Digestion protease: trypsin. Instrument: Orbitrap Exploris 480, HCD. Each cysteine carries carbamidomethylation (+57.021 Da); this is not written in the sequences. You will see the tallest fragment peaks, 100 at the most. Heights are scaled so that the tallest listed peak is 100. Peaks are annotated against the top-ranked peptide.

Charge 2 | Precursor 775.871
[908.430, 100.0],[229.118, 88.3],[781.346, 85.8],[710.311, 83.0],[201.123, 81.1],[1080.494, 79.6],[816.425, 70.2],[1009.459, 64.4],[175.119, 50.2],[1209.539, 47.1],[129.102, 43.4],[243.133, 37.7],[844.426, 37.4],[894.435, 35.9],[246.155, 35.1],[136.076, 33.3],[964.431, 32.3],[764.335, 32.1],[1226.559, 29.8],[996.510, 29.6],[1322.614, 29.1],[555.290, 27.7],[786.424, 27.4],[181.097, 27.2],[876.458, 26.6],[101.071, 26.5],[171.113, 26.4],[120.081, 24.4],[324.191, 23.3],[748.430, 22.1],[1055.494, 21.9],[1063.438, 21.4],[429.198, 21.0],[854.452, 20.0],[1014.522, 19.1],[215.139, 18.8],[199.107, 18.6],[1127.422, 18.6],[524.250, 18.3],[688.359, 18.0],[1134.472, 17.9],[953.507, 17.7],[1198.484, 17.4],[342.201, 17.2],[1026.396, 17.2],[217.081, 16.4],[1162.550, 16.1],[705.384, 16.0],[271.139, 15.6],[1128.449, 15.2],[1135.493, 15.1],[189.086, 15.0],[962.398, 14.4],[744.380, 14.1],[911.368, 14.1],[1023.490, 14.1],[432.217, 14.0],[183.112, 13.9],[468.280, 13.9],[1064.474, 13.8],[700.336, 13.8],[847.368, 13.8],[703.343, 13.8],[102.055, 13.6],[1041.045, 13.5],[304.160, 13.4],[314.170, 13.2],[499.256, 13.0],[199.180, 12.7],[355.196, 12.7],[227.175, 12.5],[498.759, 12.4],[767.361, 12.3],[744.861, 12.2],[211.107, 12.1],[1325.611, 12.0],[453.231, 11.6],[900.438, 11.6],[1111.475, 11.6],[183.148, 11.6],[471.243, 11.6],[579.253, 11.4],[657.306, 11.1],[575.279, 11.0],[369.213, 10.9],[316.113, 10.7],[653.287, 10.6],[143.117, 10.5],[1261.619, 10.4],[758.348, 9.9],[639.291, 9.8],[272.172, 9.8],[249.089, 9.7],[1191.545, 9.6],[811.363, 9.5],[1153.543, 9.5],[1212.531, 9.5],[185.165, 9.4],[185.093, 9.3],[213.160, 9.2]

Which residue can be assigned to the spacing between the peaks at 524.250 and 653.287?
The observed gap, 129.037, agrees with the residue mass of glutamate (E), 129.043.

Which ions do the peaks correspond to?
y1+ (175.119), y2+ (246.155), y4+ (524.250), y5+ (653.287), y6+ (710.311), y7+ (781.346), y8+ (894.435), y9+ (1009.459), y10+ (1080.494), y11+ (1209.539), y12+ (1322.614), b2+ (229.118), b3+ (342.201), b4+ (471.243), b6+ (657.306), b2-H2O+ (211.107), b3-H2O+ (324.191), b4-H2O+ (453.231), b6-H2O+ (639.291), a1+ (102.055), a2+ (201.123), p-NH3++ (767.361), internal-LEA (314.170), internal-EAD (316.113), internal-LEAD (429.198), immonium Y (136.076)

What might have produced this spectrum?
EVLEADLAGEYDAR [very high, 99%]
Another precursor seems to contribute: IPSAVGYQPTLATDM(ox)GQM(ox)QER/3 at m/z 775.70, with y2+ (304.160), b4+ (369.213), y3+ (432.217), b5+ (468.280), y4+ (579.253), y6+ (764.335), b8+ (816.425), y7+ (911.368), b10+ (1014.522), y8+ (1026.396), y10+ (1198.484)